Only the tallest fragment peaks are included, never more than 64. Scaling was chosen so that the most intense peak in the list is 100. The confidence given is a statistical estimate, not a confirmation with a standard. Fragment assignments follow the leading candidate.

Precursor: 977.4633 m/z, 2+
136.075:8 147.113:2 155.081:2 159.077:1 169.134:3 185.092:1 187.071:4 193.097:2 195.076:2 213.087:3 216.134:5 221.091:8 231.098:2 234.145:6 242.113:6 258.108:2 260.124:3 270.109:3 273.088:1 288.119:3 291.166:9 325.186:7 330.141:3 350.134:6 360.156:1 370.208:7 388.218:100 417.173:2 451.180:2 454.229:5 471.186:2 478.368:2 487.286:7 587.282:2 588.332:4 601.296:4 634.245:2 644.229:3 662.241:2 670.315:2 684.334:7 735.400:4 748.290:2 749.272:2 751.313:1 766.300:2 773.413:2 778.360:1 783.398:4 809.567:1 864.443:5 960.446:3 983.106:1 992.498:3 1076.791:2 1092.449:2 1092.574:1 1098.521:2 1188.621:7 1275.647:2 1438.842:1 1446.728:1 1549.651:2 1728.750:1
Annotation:
147.11 y1
234.15 y2
291.17 y3
388.22 y4
487.29 y5
588.33 y6
735.40 y7
864.44 y8
992.50 y9
1188.62 y11
1275.65 y12
1446.73 y14
221.09 b2
350.13 b3
451.18 b4
766.30 b8
216.13 y2-H2O
370.21 y4-H2O
662.24 b7-NH3
748.29 b8-H2O
749.27 b8-NH3
193.10 a2
155.08 internal PG
159.08 internal TG
185.09 internal SP
187.07 internal GE
213.09 internal ET-H2O
231.10 internal ET
242.11 internal PGS
258.11 internal QE
270.11 internal GET-H2O
288.12 internal GET
325.19 internal PVQ
330.14 internal TGGN
454.23 internal PVQE
601.30 internal PVQEF
136.08 imm. Y
Hits:
* YGETGGNSPVQEFTVPGSK (prob. 99%)
Chemical formula: C85H128N22O31 | Calculated mass: 1952.9116 Da | Precursor mass error: +0.2 ppm | Share of listed intensity explained: 81% | Bond coverage: 15 of 18 | Precursor neutral mass: 1952.912 Da

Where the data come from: The sample was sourced from Homo sapiens. Recorded for this sample: clinical group: histologically normal; time: fetal; material: placenta; extract: basic reversed-phase peptide fractionation; method: basic reversed-phase fractionation, LTQ Orbitrap Elite; fraction: 02. MS2 fragmentation method: HCD.